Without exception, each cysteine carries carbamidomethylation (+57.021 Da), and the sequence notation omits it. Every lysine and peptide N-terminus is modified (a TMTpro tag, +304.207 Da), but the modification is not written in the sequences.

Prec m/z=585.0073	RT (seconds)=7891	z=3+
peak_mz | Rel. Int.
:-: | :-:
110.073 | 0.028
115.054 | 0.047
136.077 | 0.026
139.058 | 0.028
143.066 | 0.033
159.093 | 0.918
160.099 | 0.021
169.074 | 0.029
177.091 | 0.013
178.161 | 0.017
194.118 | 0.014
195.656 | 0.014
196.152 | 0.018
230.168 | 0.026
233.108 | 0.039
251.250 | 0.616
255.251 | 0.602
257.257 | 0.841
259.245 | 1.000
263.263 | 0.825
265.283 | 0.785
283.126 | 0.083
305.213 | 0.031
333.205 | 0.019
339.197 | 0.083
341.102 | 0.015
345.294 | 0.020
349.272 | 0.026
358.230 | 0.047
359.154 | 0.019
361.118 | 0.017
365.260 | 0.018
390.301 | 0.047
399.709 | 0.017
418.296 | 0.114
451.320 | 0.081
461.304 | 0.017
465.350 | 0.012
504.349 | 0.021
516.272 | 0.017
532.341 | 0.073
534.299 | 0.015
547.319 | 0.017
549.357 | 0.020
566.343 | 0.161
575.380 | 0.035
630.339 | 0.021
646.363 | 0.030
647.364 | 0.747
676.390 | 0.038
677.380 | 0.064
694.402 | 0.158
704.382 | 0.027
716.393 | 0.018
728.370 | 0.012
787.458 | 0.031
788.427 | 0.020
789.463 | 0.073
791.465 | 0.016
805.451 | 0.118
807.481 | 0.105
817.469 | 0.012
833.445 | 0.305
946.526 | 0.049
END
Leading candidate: INDWILQDK, 99%
Chemical formula: C68[13C]14H131N15[15N]4O22; Calculated mass: 1752.0067 Da; Backbone bonds with an ion: 8 of 8; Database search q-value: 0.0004; Measured neutral mass: 1752.000 Da
Labelled peaks:
- 159.093: Imm-W
- 305.213: tag ion
- 390.301: a1+
- 418.296: b1+
- 451.320: y1+
- 504.349: a2+
- 532.341: b2+
- 566.343: y2+
- 630.339: b3-NH3+
- 647.364: b3+
- 676.390: y3-H2O+
- 677.380: y3-NH3+
- 694.402: y3+
- 805.451: a4+
- 807.481: y4+
- 833.445: b4+
- 946.526: b5+

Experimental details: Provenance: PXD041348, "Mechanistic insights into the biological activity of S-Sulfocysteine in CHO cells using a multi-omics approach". Sampled organism(s): Cricetulus griseus. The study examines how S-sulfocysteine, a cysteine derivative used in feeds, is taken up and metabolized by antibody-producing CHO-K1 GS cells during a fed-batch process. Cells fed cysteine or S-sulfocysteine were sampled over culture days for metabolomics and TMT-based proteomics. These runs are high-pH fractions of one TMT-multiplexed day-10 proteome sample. Sample conditions: run type: fraction series; strain: CHO-K1 GS; material: cells; extract: tryptic peptides, high pH reversed-phase fraction; fraction: fraction 3. Proteins were cut into peptides with trypsin. Analysis was carried out on timsTOF Pro.